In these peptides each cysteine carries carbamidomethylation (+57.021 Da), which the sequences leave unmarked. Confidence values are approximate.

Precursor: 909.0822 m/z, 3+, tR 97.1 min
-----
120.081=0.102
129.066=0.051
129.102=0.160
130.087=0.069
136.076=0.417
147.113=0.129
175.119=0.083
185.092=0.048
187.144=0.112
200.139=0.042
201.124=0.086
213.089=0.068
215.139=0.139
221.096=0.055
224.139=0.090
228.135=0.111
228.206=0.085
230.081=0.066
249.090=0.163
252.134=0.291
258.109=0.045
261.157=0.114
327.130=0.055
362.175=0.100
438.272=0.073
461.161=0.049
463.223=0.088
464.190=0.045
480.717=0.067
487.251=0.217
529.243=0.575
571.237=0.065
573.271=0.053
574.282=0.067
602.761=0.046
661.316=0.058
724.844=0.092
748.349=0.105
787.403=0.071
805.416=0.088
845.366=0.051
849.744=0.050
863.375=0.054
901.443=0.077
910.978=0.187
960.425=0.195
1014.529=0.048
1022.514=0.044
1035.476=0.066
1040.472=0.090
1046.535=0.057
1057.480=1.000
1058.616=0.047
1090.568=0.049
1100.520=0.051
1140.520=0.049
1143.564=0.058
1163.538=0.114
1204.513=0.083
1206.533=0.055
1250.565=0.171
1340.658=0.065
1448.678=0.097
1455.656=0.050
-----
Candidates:
- TLM(+15.99)TPVQNLEQSYM(+15.99)PPDSSSPENK | 99%
Mods: oxidation on M3 and oxidation on M14; Monoisotopic mass: 2724.2259 Da; Error: -0.4 ppm; Protein match: Interleukin-1 receptor-associated kinase 4 (IRAK4, Q9NWZ3); Precursor neutral mass: 2724.225 Da; Order taken from the database: T1-L2, P5-Q7, Q11-Y13, P21-E22
Assignments: 129.102 is y1-H2O, 130.087 is y1-NH3, 136.076 is Imm-Y, 147.113 is y1, 185.092 is int SP, 187.144 is a2, 200.139 is int VQ-CO, 213.089 is int PD, 215.139 is b2, 221.096 is int M(+15.99)T-CO, 228.135 is int VQ, 249.090 is int M(+15.99)T, 258.109 is int EQ, 261.157 is y2, 362.175 is b3, 463.223 is b4, 480.717 is y9++, 487.251 is y4, 529.243 is y10++, 571.237 is int PPDSSS, 574.282 is y5, 602.761 is y11++, 661.316 is y6, 748.349 is y7, 787.403 is b7, 845.366 is y8-H2O, 863.375 is y8, 901.443 is b8, 960.425 is y9, 1014.529 is b9, 1057.480 is y10, 1140.520 is y11-CH4SO, 1143.564 is b10, 1204.513 is y11, 1340.658 is b12-H2O

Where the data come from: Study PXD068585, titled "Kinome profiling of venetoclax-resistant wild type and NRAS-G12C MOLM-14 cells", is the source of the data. Biological source: Homo sapiens. Recorded for this sample: strain: MOLM-14; material: cells; genotype: NRAS G12C; extract: multiplexed kinase inhibitor bead enrichment. Peptides were generated by digestion with trypsin. The peptide ions were fragmented by HCD; the mass spectrometer was Q Exactive HF.